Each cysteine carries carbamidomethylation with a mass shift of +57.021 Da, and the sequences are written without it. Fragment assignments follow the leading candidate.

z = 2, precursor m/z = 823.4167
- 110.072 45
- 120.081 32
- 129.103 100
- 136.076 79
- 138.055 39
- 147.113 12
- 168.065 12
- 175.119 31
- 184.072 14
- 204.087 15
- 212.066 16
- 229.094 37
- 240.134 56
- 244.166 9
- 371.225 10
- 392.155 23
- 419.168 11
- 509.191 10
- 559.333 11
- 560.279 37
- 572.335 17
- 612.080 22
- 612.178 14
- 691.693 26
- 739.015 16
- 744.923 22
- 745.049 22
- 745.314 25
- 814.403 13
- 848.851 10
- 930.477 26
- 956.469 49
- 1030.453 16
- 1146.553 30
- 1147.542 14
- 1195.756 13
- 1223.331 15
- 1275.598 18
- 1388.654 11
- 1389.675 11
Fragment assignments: {"175.119": "y1 +R", "930.477": "y7", "1146.553": "y9 +SE", "1275.598": "y10 +E", "1388.654": "y11 +I", "371.225": "b3 +EKI", "240.134": "b2-H2O", "814.403": "precursor-H2O++"}
Match: EKIESEWQEIQAR - fairly high
Modified residues: none; Formula: C71H112N20O25; Precursor error: +4.9 ppm; Precursor neutral mass: 1644.819 Da; Order not fixed by the main ion series: E1-K2, S5-E6, W7-A12

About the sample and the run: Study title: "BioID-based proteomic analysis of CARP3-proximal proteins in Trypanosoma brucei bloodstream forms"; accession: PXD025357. The sample derives from Trypanosoma brucei. The sample was digested using trypsin. Acquisition instrument: Q Exactive. Fragment m/z values are singly charged equivalents where a charge could be assigned, and as recorded otherwise.